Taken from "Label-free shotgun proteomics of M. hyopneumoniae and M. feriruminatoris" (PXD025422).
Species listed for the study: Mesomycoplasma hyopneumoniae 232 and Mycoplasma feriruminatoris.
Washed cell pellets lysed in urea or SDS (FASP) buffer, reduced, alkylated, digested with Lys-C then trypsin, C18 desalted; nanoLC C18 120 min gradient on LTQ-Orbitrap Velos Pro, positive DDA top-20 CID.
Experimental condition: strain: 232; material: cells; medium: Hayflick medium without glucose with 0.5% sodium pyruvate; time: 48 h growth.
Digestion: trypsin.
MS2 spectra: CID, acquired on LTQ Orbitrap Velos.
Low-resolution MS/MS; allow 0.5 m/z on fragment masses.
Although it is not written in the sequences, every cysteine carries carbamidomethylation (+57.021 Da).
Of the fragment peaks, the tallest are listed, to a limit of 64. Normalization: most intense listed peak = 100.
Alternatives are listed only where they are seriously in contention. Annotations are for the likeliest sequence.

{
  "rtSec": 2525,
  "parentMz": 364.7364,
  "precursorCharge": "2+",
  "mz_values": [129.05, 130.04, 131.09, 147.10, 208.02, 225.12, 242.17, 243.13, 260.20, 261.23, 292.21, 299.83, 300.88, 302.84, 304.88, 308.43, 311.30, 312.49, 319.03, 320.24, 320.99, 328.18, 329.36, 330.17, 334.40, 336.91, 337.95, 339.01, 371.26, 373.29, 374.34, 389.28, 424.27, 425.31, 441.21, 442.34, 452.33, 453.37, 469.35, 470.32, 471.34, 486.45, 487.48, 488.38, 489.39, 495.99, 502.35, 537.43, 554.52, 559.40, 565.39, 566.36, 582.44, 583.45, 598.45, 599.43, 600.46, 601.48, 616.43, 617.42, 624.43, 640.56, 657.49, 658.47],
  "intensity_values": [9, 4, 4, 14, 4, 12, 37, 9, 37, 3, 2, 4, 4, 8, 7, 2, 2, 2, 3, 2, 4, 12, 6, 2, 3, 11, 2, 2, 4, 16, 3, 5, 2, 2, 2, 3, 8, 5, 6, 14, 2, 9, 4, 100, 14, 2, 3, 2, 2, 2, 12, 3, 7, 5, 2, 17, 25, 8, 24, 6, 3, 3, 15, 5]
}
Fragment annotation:
| m/z | ion |
|---|---|
| 147.10 | y1+ +K |
| 260.20 | y2+ +L |
| 373.29 | y3+ +L |
| 486.45 | y4+ +I |
| 600.46 | y5+ +N |
| 657.49 | y6+ +G |
| 129.05 | b2+ +AG |
| 243.13 | b3+ +N |
| 582.44 | b6+ +ILL |
| 242.17 | y2-H2O+ |
| 225.12 | b3-H2O+ |
| 452.33 | b5-NH3+ |
| 565.39 | b6-NH3+ |
| 374.34 | y3+ M+1 |
| 566.36 | b6-NH3+ M+1 |
| 601.48 | y5+ M+1 |
| 658.47 | y6+ M+1 |
Candidate peptides:
* AGNILLK [99%]
Mods: none | Mass error: -1.3 ppm | Intensity explained: 41% | Backbone bonds with an ion: 6 of 6 | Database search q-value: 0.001 | Protein's organism: Mesomycoplasma hyopneumoniae | Observed mass: 727.458 Da